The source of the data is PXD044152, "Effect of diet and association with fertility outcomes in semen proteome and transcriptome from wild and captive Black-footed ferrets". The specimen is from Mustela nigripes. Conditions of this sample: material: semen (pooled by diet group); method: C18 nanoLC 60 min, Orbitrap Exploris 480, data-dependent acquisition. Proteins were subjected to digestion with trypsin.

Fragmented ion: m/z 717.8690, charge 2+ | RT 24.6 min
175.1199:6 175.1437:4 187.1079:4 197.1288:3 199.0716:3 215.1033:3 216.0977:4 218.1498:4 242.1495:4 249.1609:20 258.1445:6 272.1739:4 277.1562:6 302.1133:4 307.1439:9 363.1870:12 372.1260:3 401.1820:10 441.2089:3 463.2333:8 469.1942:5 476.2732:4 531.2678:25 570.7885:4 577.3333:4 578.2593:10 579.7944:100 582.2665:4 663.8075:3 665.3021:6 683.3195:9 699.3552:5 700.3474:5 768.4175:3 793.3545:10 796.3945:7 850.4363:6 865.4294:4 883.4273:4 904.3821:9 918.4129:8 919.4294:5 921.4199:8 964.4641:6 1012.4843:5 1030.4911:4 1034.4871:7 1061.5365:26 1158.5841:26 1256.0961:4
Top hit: YLPPNC(+57.02)LTISEK
Certainty: 99%
PTMs: carbamidomethylation on C6
Theoretical neutral mass: 1433.7225 Da
Precursor mass error: +0.7 ppm
Matched intensity: 57%
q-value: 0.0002
Neutral mass: 1433.723 Da
Order not fixed by the main ion series: Y1-L2, C6-T8, S10-K12
Interpreted peaks: 363.1870 [y3], 476.2732 [y4], 850.4363 [y7], 964.4641 [y8], 1061.5365 [y9], 531.2678 [y9++], 1158.5841 [y10], 579.7944 [y10++], 277.1562 [b2], 258.1445 [y2-H2O], 570.7885 [y10-H2O++], 249.1609 [a2], 683.3195 [internal PPNC(+57.02)LT], 699.3552 [internal PNC(+57.02)LTI]